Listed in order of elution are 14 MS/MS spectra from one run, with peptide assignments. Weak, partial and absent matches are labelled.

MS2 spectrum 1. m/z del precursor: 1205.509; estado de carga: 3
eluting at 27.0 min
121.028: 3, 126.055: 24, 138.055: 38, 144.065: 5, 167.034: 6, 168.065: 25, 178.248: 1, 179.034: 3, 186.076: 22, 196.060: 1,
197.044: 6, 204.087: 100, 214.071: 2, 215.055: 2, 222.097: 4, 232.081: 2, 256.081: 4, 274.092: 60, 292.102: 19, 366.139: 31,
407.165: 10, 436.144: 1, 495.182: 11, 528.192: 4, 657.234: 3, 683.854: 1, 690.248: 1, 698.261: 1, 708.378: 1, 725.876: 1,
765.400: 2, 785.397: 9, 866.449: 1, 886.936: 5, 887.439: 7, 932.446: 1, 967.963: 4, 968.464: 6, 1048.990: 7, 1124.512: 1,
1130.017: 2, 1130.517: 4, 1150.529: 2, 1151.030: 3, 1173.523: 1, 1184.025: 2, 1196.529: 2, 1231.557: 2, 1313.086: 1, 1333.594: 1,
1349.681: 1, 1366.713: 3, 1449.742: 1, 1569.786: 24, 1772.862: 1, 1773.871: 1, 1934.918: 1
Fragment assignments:
y6 708.378
y7 +G 765.400
y8 +T 866.449
HexNAc fragment 138.055
HexNAc fragment 144.065
HexNAc-2H2O 168.065
HexNAc-H2O 186.076
HexNAc 204.087
NeuAc-H2O 274.092
NeuAc 292.102
HexHexNAc 366.139
Hex2HexNAc 528.192
HexHexNAcNeuAc 657.234
Y0²⁺ 683.854
Y1²⁺ 785.397
Y2²⁺ 886.936
Y3²⁺ 967.963
Y4²⁺ 1048.990
Y5²⁺ 1130.017
Y0 1366.713
Y1 1569.786
Y2 1772.862
Y3 1934.918
Y2²⁺ iso1 887.439
Y3²⁺ iso1 968.464
Y5²⁺ iso1 1130.517
Y2 iso1 1773.871
Peptide candidates:
- VVN(HexNAc5Hex4NeuAc2)STTGPGEHLR isolated at M+2 (confidence 90%)
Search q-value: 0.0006
Source protein: Thrombospondin-1 (THBS1, P07996)

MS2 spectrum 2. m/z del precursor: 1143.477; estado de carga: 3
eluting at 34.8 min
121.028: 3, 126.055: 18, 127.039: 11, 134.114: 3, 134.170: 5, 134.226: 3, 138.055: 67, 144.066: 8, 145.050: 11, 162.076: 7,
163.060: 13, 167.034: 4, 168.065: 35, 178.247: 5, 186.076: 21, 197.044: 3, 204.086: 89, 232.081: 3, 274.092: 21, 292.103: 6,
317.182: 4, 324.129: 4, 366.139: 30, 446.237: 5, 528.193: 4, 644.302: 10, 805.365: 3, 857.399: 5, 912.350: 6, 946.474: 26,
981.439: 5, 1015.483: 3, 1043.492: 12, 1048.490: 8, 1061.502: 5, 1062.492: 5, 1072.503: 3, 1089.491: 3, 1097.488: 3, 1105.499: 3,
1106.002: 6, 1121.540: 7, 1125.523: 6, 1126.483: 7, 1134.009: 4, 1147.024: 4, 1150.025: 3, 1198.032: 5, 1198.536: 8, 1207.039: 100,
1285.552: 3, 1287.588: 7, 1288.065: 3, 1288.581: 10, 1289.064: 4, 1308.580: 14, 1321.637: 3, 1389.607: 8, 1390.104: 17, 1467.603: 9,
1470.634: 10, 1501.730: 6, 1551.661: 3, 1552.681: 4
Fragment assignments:
y7 946.474
y8 +D 1061.502
y10 +PE 1287.588
y10²⁺ 644.302
y12 +TI 1501.730
y8-H2O 1043.492
HexNAc fragment 138.055
HexNAc fragment 144.066
HexNAc-2H2O 168.065
HexNAc-H2O 186.076
HexNAc 204.086
HexHexNAc 366.139
Hex2HexNAc 528.193
Y0²⁺ 1105.499
Y1²⁺ 1207.039
Y2²⁺ 1308.580
Y3²⁺ 1389.607
Y4²⁺ 1470.634
Y5²⁺ 1551.661
Y0²⁺ iso1 1106.002
y10 iso1 1288.581
Y3²⁺ iso1 1390.104
Peptide candidates:
- YRC(cam)NDTIPEDYETHQLR plus an N-glycan near 1216 Da; its composition is open, taking the precursor as the M+2 isotope peak (confidence 90%)

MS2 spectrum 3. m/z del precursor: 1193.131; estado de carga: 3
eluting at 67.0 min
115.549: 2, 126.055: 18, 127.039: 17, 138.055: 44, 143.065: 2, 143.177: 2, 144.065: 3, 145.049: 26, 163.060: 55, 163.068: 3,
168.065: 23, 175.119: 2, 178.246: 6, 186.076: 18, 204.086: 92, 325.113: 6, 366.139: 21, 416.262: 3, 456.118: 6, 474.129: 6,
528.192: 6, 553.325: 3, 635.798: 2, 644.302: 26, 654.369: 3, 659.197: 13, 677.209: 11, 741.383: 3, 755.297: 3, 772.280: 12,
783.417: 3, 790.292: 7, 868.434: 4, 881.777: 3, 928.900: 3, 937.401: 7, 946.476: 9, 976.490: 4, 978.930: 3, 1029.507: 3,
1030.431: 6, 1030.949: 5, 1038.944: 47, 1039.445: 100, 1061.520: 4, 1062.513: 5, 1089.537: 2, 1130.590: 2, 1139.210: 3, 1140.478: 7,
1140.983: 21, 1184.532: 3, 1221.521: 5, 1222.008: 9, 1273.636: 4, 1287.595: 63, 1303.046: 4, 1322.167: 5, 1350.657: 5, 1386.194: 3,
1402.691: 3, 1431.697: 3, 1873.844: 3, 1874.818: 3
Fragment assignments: none
Peptide candidates: unidentified

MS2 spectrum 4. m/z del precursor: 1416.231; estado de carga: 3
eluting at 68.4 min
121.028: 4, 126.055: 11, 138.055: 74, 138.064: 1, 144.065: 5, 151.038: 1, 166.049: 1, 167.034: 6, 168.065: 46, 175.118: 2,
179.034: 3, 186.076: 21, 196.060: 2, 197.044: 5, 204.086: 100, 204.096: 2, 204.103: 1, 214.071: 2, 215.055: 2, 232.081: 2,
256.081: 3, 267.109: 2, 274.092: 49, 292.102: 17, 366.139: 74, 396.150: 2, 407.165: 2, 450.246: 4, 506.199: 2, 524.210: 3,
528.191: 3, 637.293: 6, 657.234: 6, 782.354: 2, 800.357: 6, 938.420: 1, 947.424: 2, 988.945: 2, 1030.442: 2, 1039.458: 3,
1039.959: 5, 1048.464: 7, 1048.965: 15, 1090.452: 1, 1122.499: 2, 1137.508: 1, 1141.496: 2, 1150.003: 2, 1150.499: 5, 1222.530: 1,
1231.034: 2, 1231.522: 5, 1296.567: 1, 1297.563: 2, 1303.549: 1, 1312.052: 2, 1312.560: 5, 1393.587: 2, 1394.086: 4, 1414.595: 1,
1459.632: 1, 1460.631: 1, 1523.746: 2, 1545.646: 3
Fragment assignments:
y1 +R 175.118
y3 +FQ 450.246
b2 +EH 267.109
b3 +E 396.150
b5 +GA 524.210
b6 +I 637.293
b7 +Y 800.357
b5-H2O 506.199
b7-H2O 782.354
HexNAc fragment 138.055
HexNAc fragment 144.065
HexNAc-2H2O 168.065
HexNAc-H2O 186.076
HexNAc 204.086
HexHexNAc 366.139
Hex2HexNAc 528.191
Y1²⁺ 1048.464
Y2²⁺ 1150.003
Y3²⁺ 1231.034
Y4²⁺ 1312.052
Y1²⁺ iso1 1048.965
Peptide candidates:
- EHEGAIYPDNTTDFQR with an N-glycan of about 2353 Da, composition not settled, taking the precursor as the M+1 isotope peak (confidence 90%)

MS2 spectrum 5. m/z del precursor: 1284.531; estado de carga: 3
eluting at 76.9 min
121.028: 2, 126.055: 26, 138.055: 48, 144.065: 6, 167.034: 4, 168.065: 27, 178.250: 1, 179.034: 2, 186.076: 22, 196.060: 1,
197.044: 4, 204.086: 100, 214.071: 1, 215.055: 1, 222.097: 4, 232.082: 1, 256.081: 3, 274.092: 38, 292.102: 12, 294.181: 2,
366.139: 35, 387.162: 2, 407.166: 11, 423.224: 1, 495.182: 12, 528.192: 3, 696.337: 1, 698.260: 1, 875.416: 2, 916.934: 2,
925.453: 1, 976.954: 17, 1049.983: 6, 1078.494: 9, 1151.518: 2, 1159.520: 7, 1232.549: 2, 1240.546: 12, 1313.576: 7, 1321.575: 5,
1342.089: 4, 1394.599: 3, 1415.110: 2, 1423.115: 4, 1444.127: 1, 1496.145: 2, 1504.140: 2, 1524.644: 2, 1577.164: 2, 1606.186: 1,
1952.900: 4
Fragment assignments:
y2 +FK 294.181
y3 +E 423.224
y5 +C(cam)L 696.337
y8 +SAA 925.453
b3 +DRD 387.162
HexNAc fragment 138.055
HexNAc fragment 144.065
HexNAc-2H2O 168.065
HexNAc-H2O 186.076
HexNAc 204.086
NeuAc-H2O 274.092
NeuAc 292.102
HexHexNAc 366.139
Hex2HexNAc 528.192
Y0²⁺ 875.416
Y1²⁺ 976.954
Y1+Fuc²⁺ 1049.983
Y2²⁺ 1078.494
Y2+Fuc²⁺ 1151.518
Y3²⁺ 1159.520
Y4²⁺ 1240.546
Y5²⁺ 1321.575
Y1 1952.900
Peptide candidates:
- DRDQPN(HexNAc5Hex4Fuc1NeuAc1)VSAAC(cam)LEFK isolated at M+1 (confidence 90%)
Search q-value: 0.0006
Source protein: Cartilage intermediate layer protein 1 (CILP, O75339)

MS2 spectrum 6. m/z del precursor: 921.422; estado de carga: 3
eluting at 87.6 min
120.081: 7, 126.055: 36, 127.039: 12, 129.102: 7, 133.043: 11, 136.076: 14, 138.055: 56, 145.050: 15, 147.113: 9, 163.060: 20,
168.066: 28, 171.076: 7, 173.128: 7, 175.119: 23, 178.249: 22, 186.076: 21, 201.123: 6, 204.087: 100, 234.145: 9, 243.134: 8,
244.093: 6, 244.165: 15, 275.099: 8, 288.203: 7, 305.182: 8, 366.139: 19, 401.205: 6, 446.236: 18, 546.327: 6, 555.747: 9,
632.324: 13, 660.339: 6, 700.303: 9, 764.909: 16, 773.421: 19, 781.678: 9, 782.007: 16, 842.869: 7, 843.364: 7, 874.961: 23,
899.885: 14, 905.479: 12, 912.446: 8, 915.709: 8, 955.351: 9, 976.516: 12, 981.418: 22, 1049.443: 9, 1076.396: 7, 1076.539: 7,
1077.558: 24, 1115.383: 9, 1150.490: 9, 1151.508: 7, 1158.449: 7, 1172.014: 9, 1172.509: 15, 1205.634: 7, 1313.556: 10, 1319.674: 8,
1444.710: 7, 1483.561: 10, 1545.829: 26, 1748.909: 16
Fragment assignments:
y1 +K 147.113
y2 +S 234.145
y3 +A 305.182
y5 +QL 546.327
y8 +DML 905.479
y9 +A 976.516
y10 +T 1077.558
y11 +Q 1205.634
y12 +N 1319.674
y12²⁺ 660.339
y1-H2O 129.102
y4-NH3²⁺ 201.123
y7-NH3 773.421
HexNAc fragment 138.055
HexNAc-2H2O 168.066
HexNAc-H2O 186.076
HexNAc 204.087
HexHexNAc 366.139
Y1²⁺ 874.961
Y0 1545.829
Y1 1748.909
Peptide candidates:
- ILN(HexNAc2Hex5)QTADMLQLASK (confidence 90%)
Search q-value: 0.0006
Source protein: Angiopoietin-related protein 2 (ANGPTL2, Q9UKU9)

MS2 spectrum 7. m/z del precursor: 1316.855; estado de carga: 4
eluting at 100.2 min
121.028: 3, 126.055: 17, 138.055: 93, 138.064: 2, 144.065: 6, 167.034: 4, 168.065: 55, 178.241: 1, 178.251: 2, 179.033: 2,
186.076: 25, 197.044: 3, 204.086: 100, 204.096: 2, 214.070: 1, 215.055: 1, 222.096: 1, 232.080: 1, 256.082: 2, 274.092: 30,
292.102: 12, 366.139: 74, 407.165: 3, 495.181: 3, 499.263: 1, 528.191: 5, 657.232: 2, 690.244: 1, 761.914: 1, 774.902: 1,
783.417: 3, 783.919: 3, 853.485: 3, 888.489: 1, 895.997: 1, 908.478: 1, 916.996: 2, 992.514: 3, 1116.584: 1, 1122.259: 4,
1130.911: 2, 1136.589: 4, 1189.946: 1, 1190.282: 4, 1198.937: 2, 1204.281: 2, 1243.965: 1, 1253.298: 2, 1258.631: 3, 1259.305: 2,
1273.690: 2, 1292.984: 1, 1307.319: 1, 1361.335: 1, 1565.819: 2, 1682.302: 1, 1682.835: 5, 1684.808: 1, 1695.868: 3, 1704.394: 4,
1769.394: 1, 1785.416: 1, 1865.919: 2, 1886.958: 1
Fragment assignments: none
Peptide candidates: not identified

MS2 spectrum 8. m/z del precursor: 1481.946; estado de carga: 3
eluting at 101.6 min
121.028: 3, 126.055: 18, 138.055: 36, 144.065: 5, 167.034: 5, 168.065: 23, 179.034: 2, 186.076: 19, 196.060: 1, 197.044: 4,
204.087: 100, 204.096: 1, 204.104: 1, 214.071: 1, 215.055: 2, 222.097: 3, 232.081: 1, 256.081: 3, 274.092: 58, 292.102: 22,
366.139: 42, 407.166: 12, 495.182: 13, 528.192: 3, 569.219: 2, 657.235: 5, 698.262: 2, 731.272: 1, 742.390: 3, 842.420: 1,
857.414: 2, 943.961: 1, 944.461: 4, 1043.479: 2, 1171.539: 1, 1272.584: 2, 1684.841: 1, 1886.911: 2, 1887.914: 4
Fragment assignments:
y5 742.390
y6 +D 857.414
y8 +GE 1043.479
y9 +Q 1171.539
y10 +T 1272.584
HexNAc fragment 138.055
HexNAc fragment 144.065
HexNAc-2H2O 168.065
HexNAc-H2O 186.076
HexNAc 204.087
NeuAc-H2O 274.092
NeuAc 292.102
HexHexNAc 366.139
Hex2HexNAc 528.192
HexHexNAcNeuAc 657.235
Y0²⁺ 842.420
Y1²⁺ 943.961
Y1 1886.911
Y1 iso1 1887.914
Peptide candidates:
- LANLTQGEDQYYLR carrying about 2758 Da of N-glycan of unsettled composition, taking the precursor as the M+2 isotope peak (confidence 90%)

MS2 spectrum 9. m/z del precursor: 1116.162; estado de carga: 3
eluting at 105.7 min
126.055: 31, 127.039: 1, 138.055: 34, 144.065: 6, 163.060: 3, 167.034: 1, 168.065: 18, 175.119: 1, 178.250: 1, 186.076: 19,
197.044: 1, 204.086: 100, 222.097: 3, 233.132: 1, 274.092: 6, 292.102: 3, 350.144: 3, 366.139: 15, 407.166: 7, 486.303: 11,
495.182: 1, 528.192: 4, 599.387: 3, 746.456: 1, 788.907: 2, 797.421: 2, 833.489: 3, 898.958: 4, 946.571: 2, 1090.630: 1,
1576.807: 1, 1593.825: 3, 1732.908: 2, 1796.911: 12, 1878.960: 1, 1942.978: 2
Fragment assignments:
y1 +R 175.119
y4 +PTL 486.303
y5 +L 599.387
y6 +F 746.456
y7 +S 833.489
y8 +L 946.571
y10 +GS 1090.630
a2 233.132
HexNAc fragment 138.055
HexNAc fragment 144.065
HexNAc-2H2O 168.065
HexNAc-H2O 186.076
HexNAc 204.086
HexHexNAc 366.139
Hex2HexNAc 528.192
Y0²⁺ 797.421
Y1²⁺ 898.958
Y0 1593.825
Y1 1796.911
Y1+Fuc 1942.978
Peptide candidates:
- M(ox)IENGSLSFLPTLR carrying about 1753 Da of N-glycan of unsettled composition (confidence 90%)

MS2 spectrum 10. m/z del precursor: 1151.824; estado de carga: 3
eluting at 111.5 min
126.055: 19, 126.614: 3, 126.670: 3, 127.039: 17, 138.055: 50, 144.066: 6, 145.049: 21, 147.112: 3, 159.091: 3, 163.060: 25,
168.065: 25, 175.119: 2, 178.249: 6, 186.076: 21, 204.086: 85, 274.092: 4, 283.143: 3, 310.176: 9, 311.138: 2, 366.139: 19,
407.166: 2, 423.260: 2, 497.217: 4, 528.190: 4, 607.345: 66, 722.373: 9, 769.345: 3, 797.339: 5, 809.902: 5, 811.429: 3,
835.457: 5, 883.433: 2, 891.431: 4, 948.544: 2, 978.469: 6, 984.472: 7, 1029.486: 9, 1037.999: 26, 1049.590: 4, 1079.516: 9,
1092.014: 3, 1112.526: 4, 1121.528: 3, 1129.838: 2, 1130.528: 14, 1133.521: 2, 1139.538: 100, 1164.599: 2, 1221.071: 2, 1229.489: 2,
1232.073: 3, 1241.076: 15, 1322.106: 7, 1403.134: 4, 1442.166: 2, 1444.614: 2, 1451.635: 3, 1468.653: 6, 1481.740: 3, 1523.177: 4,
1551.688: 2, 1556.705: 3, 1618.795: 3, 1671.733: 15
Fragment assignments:
y1 +K 147.112
y2 +Y 310.176
y3 +L 423.260
y5 +PS 607.345
y6 +D 722.373
y7 +L 835.457
y8 +L 948.544
y9 +T 1049.590
b2 +YF 311.138
b3 +W 497.217
b5 +YH 797.339
b11 1468.653
b11-NH3 1451.635
a2 283.143
a5 769.345
HexNAc fragment 138.055
HexNAc fragment 144.066
HexNAc-2H2O 168.065
HexNAc-H2O 186.076
HexNAc 204.086
HexHexNAc 366.139
Hex2HexNAc 528.190
Y0²⁺ 1037.999
Y1²⁺ 1139.538
Y2²⁺ 1241.076
Y3²⁺ 1322.106
Y4²⁺ 1403.134
imm W 159.091
Peptide candidates:
- YFWYHN(HexNAc2Hex6)DTLLDPSLYK (confidence 90%)
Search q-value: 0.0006
Source protein: Cartilage intermediate layer protein 1 (CILP, O75339)

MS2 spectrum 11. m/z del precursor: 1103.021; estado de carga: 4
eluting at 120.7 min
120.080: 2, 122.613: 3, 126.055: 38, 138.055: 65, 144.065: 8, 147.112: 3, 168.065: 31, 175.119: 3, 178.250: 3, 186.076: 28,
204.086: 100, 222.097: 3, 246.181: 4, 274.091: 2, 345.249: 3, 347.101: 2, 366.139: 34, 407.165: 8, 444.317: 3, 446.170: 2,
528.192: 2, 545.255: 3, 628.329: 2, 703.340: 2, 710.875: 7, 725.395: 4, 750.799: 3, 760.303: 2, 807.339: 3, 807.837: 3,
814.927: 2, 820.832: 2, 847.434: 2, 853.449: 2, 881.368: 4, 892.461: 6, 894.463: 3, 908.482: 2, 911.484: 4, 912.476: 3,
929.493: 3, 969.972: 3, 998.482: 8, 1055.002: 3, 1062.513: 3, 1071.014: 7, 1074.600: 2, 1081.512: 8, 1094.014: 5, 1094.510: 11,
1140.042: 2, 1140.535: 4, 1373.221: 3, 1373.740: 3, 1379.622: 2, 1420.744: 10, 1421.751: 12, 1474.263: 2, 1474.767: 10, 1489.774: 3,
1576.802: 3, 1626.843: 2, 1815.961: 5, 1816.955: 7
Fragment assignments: none
Peptide candidates: none found

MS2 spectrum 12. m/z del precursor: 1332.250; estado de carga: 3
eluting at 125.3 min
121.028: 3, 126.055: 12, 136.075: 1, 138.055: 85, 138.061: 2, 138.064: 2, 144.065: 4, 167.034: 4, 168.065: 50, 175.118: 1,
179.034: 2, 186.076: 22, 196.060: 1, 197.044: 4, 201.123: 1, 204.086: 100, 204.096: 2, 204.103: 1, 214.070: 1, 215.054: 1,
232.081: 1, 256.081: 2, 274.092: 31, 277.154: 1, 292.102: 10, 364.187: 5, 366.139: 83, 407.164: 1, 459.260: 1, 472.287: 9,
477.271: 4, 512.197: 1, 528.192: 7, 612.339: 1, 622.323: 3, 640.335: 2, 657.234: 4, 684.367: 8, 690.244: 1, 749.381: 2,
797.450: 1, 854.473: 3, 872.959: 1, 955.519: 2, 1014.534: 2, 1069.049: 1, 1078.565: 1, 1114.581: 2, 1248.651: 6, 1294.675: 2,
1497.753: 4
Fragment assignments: none
Peptide candidates: no confident match

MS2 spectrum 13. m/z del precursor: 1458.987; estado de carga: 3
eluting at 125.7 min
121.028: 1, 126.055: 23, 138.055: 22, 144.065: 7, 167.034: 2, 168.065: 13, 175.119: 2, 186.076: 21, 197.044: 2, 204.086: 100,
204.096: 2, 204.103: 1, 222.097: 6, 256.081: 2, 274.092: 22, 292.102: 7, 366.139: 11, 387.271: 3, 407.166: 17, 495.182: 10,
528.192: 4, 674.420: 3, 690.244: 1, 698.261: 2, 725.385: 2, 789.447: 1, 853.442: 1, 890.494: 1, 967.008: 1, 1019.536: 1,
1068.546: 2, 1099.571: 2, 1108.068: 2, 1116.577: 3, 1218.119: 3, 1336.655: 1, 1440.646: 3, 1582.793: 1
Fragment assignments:
y1 +R 175.119
y3 +LV 387.271
y6 +STV 674.420
y7 +D 789.447
y8 +T 890.494
y9 +E 1019.536
y17²⁺ 967.008
b7 725.385
b8 +Q 853.442
b10 +FV 1099.571
HexNAc fragment 138.055
HexNAc fragment 144.065
HexNAc-2H2O 168.065
HexNAc-H2O 186.076
HexNAc 204.086
HexHexNAc 366.139
Hex2HexNAc 528.192
Y0²⁺ 1116.577
Y1²⁺ 1218.119
Peptide candidates:
- LDAPTNLQFVNETDSTVLVR, glycosylated (about 2143 Da of glycan, composition uncertain) (confidence 90%)

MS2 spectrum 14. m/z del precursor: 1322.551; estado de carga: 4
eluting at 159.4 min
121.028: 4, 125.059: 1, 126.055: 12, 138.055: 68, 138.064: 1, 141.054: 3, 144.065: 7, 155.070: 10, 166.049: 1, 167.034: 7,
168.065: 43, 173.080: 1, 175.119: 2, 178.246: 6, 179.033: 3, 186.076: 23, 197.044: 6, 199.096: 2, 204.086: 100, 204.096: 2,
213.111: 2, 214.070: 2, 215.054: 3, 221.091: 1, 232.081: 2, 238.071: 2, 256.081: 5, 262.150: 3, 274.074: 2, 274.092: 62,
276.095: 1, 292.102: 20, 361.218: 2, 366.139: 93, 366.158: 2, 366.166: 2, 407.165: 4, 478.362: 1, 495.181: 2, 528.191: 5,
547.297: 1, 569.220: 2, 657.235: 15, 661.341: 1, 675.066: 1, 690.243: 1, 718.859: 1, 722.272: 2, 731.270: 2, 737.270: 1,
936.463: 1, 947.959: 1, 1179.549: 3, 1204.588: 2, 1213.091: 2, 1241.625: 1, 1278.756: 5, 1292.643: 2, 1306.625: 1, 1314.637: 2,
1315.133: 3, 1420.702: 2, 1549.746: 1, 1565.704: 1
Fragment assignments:
y1 +R 175.119
y2 +S 262.150
y3 +V 361.218
y4 +W 547.297
y5 +N 661.341
y7 +QF 936.463
y9 +NE 1179.549
y10 +L 1292.643
y11 +Q 1420.702
y12 +E 1549.746
HexNAc fragment 138.055
HexNAc fragment 144.065
HexNAc-2H2O 168.065
HexNAc-H2O 186.076
HexNAc 204.086
NeuAc-H2O 274.092
NeuAc 292.102
HexHexNAc 366.139
Hex2HexNAc 528.191
HexHexNAcNeuAc 657.235
Y0²⁺ 1213.091
Y1²⁺ 1314.637
Y1²⁺ iso1 1315.133
Peptide candidates:
- M(ox)LN(HexNAc5Hex6NeuAc3)TSSLLEQLNEQFNWVSR isolated at M+1 (confidence 90%)
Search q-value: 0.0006
Source protein: Clusterin (CLU, P10909)

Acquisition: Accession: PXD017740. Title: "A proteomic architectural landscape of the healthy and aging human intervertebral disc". The sample derives from Homo sapiens. Sample details: material: intervertebral disc; extract: 4M guanidine hydrochloride extract, tryptic peptides; fraction: high pH reversed-phase fraction 2. The digesting enzyme was trypsin. Spectra from Orbitrap Fusion Lumos, fragmentation method HCD.